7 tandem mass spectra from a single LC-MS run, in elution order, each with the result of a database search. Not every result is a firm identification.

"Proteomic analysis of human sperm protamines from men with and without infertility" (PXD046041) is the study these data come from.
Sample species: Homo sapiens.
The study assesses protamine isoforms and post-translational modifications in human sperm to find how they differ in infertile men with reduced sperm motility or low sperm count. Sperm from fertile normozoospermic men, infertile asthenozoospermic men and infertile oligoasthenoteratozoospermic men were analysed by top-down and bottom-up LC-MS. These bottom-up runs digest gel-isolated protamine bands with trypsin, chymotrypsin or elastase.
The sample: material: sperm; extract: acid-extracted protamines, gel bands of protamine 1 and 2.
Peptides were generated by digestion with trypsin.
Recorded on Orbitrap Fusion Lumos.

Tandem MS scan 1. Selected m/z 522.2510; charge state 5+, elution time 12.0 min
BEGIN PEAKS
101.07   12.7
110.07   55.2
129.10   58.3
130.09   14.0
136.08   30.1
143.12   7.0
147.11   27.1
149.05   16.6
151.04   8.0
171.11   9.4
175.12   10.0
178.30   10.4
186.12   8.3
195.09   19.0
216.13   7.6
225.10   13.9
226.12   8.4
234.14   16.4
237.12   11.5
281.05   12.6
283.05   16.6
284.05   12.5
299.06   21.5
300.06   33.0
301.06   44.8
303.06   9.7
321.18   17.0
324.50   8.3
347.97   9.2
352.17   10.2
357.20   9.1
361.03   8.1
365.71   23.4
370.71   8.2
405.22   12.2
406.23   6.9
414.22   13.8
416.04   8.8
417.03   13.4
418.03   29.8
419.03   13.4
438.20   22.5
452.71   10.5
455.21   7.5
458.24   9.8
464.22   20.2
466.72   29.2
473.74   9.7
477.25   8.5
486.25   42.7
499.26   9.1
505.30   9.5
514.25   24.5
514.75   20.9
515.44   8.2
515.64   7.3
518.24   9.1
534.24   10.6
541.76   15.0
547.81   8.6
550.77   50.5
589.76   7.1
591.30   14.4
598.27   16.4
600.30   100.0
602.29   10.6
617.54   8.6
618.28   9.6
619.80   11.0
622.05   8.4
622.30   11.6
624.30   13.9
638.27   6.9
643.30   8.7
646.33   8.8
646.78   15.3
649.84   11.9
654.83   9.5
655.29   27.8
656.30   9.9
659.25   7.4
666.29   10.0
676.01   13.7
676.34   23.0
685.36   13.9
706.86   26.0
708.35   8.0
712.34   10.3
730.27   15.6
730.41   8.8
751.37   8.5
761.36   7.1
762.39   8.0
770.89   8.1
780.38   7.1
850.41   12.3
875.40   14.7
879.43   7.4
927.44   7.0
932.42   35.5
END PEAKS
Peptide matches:
- N(deam)SHQNKGHYQNVVEVREEHSSK	0.45
- NSHQN(deam)KGHYQNVVEVREEHSSK	0.30
- NSHQ(deam)NKGHYQNVVEVREEHSSK	0.20
Too few site-determining ions to place the modification firmly.
Organism: Homo sapiens
Assignments for the leading candidate: 101.07 -> immonium Q | 110.07 -> immonium H | 129.10 -> y1-18 | 130.09 -> y1-17 | 136.08 -> immonium Y | 147.11 -> y1 | 216.13 -> y2-18 | 234.14 -> y2 | 321.18 -> y3 | 324.50 -> y8^3 | 452.71 -> b8^2 | 458.24 -> y4 | 477.25 -> y8-18^2 | 486.25 -> y8^2 | 534.24 -> b9^2 | 541.76 -> y9-18^2 | 550.77 -> y9^2 | 589.76 -> b10-17^2 | 591.30 -> y10-18^2 | 598.27 -> b10^2 | 600.30 -> y10^2 | 646.78 -> b11-17^2 | 649.84 -> y11^2 | 655.29 -> b11^2 | 676.01 -> y17^3 | 676.34 -> y17^3 13C | 706.86 -> y12^2 | 762.39 -> y13-17^2 | 770.89 -> y13^2

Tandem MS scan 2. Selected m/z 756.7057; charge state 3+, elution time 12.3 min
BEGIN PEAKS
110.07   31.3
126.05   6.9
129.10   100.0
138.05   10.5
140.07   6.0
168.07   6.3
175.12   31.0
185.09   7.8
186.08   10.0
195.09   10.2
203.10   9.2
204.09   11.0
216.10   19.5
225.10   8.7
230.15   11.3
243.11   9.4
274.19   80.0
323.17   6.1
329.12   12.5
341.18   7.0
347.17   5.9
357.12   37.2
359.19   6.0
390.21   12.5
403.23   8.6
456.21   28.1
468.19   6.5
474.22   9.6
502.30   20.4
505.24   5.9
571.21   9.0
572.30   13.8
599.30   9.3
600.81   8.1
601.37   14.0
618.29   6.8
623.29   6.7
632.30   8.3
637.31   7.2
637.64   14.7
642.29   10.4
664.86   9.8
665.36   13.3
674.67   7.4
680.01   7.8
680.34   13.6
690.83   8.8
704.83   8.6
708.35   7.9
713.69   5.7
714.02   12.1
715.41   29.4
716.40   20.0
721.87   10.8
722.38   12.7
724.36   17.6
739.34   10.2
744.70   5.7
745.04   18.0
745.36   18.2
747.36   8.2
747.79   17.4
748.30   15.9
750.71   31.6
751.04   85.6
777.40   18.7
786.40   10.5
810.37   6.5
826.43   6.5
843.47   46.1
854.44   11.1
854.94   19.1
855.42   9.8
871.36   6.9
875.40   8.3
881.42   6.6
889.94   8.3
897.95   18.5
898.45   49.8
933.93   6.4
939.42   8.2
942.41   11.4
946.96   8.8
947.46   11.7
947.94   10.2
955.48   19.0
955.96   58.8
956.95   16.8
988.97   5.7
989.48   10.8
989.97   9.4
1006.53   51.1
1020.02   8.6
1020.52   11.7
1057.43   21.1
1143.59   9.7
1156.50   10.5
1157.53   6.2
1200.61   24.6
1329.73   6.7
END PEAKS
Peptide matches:
- ETKNSHQN(deam)KGHYQNVVEVR	0.50
- ETKNSHQ(deam)NKGHYQNVVEVR	0.30
- ETKN(deam)SHQNKGHYQNVVEVR	0.20
Too few site-determining ions to place the modification firmly.
Organism: Homo sapiens
Assignments for the leading candidate: 110.07 -> immonium H | 175.12 -> y1 | 195.09 -> int GH | 203.10 -> a2 | 225.10 -> int SH | 230.15 -> int TK | 243.11 -> int QN | 274.19 -> y2 | 341.18 -> b3-18 | 359.19 -> b3 | 403.23 -> y3 | 456.21 -> b4-17 | 468.19 -> int SHQN(deam) | 502.30 -> y4 | 572.30 -> y9^2 | 600.81 -> y10^2 | 601.37 -> y5 | 623.29 -> b11-17^2 | 637.31 -> y16^3 | 664.86 -> y11^2 | 665.36 -> y11^2 13C | 680.01 -> y17^3 | 704.83 -> b12-17^2 | 715.41 -> y6 | 722.38 -> y12^2 | 750.71 -> p-18^3 | 751.04 -> p-17^3 | 777.40 -> y13-18^2 | 786.40 -> y13^2 | 826.43 -> y7-17 | 843.47 -> y7 | 854.94 -> y14^2 | 875.40 -> b15-17^2 | 889.94 -> y15-17^2 | 898.45 -> y15^2 | 946.96 -> y16-17^2 | 947.46 -> y16-17^2 13C | 955.48 -> y16^2 | 988.97 -> b17-18^2 | 1006.53 -> y8 | 1143.59 -> y9 | 1200.61 -> y10

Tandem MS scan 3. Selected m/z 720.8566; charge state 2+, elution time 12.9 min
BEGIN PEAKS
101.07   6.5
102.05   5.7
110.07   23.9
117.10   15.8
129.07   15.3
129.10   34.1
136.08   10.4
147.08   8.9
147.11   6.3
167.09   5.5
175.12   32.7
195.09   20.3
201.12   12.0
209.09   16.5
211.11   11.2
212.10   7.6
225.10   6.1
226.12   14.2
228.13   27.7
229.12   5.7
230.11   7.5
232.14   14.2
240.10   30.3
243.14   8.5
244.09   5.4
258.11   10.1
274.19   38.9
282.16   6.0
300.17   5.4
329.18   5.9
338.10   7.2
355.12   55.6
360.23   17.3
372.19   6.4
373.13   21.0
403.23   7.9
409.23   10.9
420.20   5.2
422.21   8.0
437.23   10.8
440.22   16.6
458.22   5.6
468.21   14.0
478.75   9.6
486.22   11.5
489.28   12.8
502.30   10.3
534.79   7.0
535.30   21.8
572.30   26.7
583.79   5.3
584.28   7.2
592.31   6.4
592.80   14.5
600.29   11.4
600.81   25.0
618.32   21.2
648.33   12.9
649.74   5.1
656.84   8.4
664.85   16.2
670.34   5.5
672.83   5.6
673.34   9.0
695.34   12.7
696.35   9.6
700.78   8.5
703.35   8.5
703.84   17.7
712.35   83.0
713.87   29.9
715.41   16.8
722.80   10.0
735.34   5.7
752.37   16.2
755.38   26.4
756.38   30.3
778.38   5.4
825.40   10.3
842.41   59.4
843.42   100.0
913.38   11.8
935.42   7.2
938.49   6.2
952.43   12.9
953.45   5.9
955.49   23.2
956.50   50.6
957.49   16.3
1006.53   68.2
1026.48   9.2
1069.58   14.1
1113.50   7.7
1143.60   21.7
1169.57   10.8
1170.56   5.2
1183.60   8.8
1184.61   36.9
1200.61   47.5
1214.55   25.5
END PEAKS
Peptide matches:
- EQDLLSHEQ(deam)KGR	0.99
Modified residues: deamidation on Q9 | Elemental formula: C59H97N19O23 | Explained intensity: 26% | Organism: Homo sapiens
Assignments: 101.07 -> immonium Q | 102.05 -> a1 | 110.07 -> immonium H | 175.12 -> y1 | 230.11 -> a2 | 232.14 -> y2 | 240.10 -> b2-18 | 258.11 -> b2 | 355.12 -> b3-18 | 360.23 -> y3 | 373.13 -> b3 | 458.22 -> a4 | 468.21 -> b4-18 | 486.22 -> b4 | 489.28 -> y4 | 534.79 -> y9^2 | 583.79 -> y10-17^2 | 592.31 -> y10^2 | 618.32 -> y5 | 755.38 -> y6 | 842.41 -> y7 | 952.43 -> b8 | 955.49 -> y8 | 1183.60 -> y10

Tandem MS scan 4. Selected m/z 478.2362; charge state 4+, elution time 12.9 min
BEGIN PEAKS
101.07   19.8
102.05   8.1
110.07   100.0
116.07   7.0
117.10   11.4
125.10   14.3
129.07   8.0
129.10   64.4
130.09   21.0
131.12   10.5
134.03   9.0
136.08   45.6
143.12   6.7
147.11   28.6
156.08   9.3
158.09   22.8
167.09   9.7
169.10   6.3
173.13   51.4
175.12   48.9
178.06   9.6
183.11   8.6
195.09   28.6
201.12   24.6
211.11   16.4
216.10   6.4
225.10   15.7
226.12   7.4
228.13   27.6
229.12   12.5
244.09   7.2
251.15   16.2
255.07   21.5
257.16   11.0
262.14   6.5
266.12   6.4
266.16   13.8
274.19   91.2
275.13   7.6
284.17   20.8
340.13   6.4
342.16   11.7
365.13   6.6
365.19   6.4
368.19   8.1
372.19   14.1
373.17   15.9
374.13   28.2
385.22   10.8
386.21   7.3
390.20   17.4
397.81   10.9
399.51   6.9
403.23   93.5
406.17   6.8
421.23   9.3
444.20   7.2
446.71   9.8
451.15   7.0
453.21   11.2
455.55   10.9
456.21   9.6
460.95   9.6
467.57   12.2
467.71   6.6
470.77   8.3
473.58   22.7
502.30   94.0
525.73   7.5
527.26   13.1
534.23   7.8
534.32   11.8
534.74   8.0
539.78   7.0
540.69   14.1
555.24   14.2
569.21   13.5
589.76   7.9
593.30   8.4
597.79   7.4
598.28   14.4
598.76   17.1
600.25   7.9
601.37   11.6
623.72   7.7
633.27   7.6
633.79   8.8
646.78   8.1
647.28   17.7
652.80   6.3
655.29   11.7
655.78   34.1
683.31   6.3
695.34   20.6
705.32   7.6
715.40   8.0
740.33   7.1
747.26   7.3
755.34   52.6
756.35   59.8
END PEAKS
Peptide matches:
- N(deam)SHQNKGHYQNVVEVR	0.80
- NSHQN(deam)KGHYQNVVEVR	0.05
- NSHQ(deam)NKGHYQNVVEVR	0.05
Too few site-determining ions to place the modification firmly.
Organism: Homo sapiens
Assignments for the leading candidate: 101.07 -> immonium Q | 102.05 -> immonium E | 110.07 -> immonium H | 136.08 -> immonium Y | 158.09 -> y1-17 | 175.12 -> y1 | 257.16 -> y2-17 | 274.19 -> y2 | 340.13 -> b3 | 385.22 -> y3-18 | 403.23 -> y3 | 406.17 -> int YQN | 502.30 -> y4 | 534.23 -> b9^2 | 589.76 -> b10-17^2 | 601.37 -> y5 | 655.29 -> b11^2 | 715.40 -> y6

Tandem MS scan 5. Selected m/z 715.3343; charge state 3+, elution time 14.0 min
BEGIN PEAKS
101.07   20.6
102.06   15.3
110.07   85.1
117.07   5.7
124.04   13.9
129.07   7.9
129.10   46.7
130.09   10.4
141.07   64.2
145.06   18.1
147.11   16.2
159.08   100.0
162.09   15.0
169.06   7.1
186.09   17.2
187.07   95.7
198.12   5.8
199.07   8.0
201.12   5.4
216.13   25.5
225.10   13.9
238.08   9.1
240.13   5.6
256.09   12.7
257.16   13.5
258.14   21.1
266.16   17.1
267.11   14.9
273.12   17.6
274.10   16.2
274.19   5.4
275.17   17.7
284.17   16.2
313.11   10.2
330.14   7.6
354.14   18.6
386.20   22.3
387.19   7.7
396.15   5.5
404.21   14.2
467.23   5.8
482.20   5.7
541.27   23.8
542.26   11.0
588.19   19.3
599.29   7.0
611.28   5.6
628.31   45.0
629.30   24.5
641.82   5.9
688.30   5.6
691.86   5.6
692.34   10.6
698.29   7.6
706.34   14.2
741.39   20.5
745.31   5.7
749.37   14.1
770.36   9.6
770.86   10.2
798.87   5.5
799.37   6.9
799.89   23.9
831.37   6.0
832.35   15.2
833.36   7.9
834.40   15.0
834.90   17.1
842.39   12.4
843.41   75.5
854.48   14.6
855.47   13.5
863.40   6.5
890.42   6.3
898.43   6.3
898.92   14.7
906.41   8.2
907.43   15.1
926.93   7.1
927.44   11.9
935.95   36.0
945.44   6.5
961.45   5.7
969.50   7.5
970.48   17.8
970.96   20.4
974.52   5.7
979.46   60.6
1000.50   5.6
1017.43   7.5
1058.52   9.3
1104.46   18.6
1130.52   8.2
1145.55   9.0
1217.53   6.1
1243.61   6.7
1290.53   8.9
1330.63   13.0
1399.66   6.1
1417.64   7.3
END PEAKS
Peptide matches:
- GESGQSTN(deam)REQDLLSHEQK	0.60
- GESGQSTNREQ(deam)DLLSHEQK	0.40
Too few site-determining ions to place the modification firmly.
Organism: Homo sapiens
Assignments for the leading candidate: 101.07 -> immonium Q | 102.06 -> immonium E | 110.07 -> immonium H | 117.07 -> int SG-28 | 129.10 -> y1-18 | 130.09 -> y1-17 | 145.06 -> int SG | 147.11 -> y1 | 159.08 -> a2 | 169.06 -> b2-18 | 186.09 -> int GQ | 187.07 -> b2 | 201.12 -> int LS | 225.10 -> int SH | 256.09 -> b3-18 | 257.16 -> y2-18 | 258.14 -> y2-17 | 267.11 -> int HE | 273.12 -> int SGQ | 274.10 -> b3 | 275.17 -> y2 | 313.11 -> b4-18 | 354.14 -> int SHE | 386.20 -> y3-18 | 387.19 -> y3-17 | 404.21 -> y3 | 467.23 -> int LSHE | 482.20 -> int SHEQ | 541.27 -> y4 | 611.28 -> y5-17 | 628.31 -> y5 | 691.86 -> y11^2 | 741.39 -> y6 | 749.37 -> y12^2 | 799.89 -> y13^2 | 834.40 -> y14-18^2 | 834.90 -> y14-17^2 | 843.41 -> y14^2 | 854.48 -> y7 | 898.43 -> y15-18^2 | 898.92 -> y15-17^2 | 907.43 -> y15^2 | 926.93 -> y16-18^2 | 927.44 -> y16-17^2 | 935.95 -> y16^2 | 969.50 -> y8 | 970.96 -> y17-17^2 | 979.46 -> y17^2 | 1290.53 -> b12

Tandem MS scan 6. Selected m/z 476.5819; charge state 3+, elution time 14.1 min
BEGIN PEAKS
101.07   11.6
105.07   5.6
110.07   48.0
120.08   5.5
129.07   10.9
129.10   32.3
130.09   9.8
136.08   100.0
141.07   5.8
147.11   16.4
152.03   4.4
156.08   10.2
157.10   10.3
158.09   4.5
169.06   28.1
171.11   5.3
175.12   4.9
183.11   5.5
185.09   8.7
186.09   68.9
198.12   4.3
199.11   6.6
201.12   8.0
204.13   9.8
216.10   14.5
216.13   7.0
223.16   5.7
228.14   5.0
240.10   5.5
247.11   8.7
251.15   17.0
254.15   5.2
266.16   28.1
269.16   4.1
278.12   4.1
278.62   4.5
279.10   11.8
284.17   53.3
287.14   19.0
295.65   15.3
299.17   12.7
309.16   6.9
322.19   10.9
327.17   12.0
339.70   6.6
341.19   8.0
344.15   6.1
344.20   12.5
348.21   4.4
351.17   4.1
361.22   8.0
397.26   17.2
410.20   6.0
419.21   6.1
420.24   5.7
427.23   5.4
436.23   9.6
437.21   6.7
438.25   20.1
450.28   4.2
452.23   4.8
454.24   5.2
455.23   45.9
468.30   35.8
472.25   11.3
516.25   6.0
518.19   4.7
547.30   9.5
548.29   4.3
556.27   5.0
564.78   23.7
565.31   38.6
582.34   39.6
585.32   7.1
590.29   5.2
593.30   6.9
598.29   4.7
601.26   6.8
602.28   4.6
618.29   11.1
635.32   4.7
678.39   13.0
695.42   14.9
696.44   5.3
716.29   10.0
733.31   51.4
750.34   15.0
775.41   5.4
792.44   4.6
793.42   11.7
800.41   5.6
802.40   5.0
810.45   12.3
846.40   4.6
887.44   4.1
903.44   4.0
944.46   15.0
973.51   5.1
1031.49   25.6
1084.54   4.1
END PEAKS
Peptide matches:
- KSQ(-nh3)QYDLNALHK	0.45
- KSQQ(-nh3)YDLNALHK	0.30
- another sequence or form	0.25
Too few site-determining ions to place the modification firmly.
Assignments for the leading candidate: 101.07 -> immonium Q | 110.07 -> immonium H | 129.10 -> y1-18 | 130.09 -> y1-17 | 136.08 -> immonium Y | 147.11 -> y1 | 158.09 -> int NA-28 | 186.09 -> int NA | 198.12 -> b2-18 | 199.11 -> b2-17 | 216.13 -> b2 | 223.16 -> int LH-28 | 228.14 -> int LN | 240.10 -> int Q(-nh3)Q | 251.15 -> int LH | 266.16 -> y2-18 | 279.10 -> int YD | 284.17 -> y2 | 299.17 -> a3 | 309.16 -> b3-18 | 322.19 -> int ALH | 327.17 -> b3 | 339.70 -> y6-17^2 | 348.21 -> y6^2 | 397.26 -> y3 | 427.23 -> a4 | 436.23 -> int NALH | 437.21 -> b4-18 | 450.28 -> y4-18 | 455.23 -> b4 | 468.30 -> y4 | 516.25 -> b9^2 | 565.31 -> y5-17 | 582.34 -> y5 | 590.29 -> a5 | 598.29 -> y10-17^2 | 601.26 -> b5-17 | 618.29 -> b5 | 678.39 -> y6-17 | 695.42 -> y6 | 716.29 -> b6-17 | 733.31 -> b6 | 792.44 -> y7-18 | 793.42 -> y7-17 | 810.45 -> y7 | 846.40 -> b7 | 973.51 -> y8 | 1084.54 -> y9-17

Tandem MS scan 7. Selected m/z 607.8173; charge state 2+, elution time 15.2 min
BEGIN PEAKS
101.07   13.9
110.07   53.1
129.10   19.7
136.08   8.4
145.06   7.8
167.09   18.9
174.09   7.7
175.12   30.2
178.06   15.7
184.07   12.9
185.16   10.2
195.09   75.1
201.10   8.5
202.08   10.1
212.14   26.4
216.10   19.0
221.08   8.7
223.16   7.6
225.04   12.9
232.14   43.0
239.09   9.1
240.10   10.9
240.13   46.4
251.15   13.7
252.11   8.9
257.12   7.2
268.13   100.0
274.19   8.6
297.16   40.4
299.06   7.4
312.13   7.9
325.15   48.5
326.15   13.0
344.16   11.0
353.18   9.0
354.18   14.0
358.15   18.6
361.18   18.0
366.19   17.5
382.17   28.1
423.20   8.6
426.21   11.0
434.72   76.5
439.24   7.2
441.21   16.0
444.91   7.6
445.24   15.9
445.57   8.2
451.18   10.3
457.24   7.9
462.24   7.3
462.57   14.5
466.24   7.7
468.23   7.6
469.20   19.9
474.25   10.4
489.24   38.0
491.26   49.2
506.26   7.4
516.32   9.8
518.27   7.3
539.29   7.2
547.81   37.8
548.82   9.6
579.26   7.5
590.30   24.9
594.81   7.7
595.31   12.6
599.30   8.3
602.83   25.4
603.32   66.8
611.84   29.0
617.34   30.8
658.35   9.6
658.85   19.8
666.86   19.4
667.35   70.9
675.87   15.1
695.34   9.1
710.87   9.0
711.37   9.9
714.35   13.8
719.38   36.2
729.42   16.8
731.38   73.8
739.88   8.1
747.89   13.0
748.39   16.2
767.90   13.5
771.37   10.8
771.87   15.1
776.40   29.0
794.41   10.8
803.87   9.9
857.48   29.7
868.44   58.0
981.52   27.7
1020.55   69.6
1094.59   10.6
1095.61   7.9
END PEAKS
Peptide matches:
- GHYQNVVE(me)VR	0.85
- another sequence or form	0.15
Modified residues: methylation on E8 | Elemental formula: C53H83N17O16 | Explained intensity: 17% | Organism: Homo sapiens
Assignments: 101.07 -> immonium Q | 110.07 -> immonium H | 136.08 -> immonium Y | 167.09 -> a2 | 175.12 -> y1 | 195.09 -> b2 | 274.19 -> y2 | 358.15 -> b3 | 516.32 -> y4 | 599.30 -> p-17^2 | 729.42 -> y6 | 857.48 -> y7 | 1020.55 -> y8